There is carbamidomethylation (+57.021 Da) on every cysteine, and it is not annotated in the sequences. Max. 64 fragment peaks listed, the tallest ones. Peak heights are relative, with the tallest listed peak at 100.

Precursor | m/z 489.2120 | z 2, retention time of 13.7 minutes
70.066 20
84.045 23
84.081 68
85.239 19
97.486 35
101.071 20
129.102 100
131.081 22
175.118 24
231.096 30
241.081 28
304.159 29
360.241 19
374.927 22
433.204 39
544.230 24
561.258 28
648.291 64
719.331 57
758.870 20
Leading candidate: EEASQEER
Confidence: 0.99
PTMs: none
Monoisotopic mass: 976.4098 Da
Matched intensity: 53%
Measured neutral mass: 976.409 Da
Ions assigned:
84.045	imm(E-H2O)
101.071	imm(Q)
175.118	y1
231.096	a2
241.081	b2-H2O
304.159	y2
433.204	y3
544.230	y4-NH3
561.258	y4
648.291	y5
719.331	y6

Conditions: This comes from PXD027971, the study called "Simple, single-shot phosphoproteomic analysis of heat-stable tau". Species listed for the study: Macaca mulatta and Rattus norvegicus. Experimental condition: material: dorsolateral prefrontal cortex; time: 7 years of age; age group: young; extract: heat-stable fraction, total lysate (unenriched). Digested with trypsin. Which instrument? Q Exactive.